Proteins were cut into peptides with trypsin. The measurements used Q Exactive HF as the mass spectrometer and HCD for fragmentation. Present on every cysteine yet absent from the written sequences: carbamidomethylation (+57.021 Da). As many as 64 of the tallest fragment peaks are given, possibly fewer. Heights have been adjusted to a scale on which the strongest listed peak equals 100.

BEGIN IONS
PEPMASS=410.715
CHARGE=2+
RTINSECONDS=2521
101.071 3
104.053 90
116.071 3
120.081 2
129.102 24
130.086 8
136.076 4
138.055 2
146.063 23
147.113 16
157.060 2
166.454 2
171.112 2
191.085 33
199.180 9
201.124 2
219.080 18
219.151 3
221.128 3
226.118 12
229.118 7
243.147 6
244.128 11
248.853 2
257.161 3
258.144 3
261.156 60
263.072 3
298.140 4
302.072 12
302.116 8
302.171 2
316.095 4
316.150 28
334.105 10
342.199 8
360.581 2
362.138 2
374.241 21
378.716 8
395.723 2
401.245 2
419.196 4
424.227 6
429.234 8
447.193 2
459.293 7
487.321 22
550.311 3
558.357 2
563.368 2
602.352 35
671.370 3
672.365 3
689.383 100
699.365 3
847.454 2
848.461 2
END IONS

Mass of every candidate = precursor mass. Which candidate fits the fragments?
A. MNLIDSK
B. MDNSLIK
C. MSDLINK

MSDLINK, labeled C. The matched b and y ions number 2 for A, 2 for B and 9 for C.

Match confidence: 99%
Peak assignments: imm M = 104.053, y_1-H2O = 129.102, y_1-NH3 = 130.086, y_1 = 147.113, a_2 = 191.085, internal DL-CO = 201.124, b_2 = 219.080, internal DL = 229.118, y_2-H2O = 243.147, y_2-NH3 = 244.128, y_2 = 261.156, internal SDL-H2O = 298.140, b_3-H2O = 316.095, internal SDL = 316.150, b_3 = 334.105, y_3 = 374.241, a_4 = 419.196, internal SDLI = 429.234, b_4 = 447.193, y_4 = 487.321, y_5 = 602.352, y_6-H2O = 671.370, y_6-NH3 = 672.365, y_6 = 689.383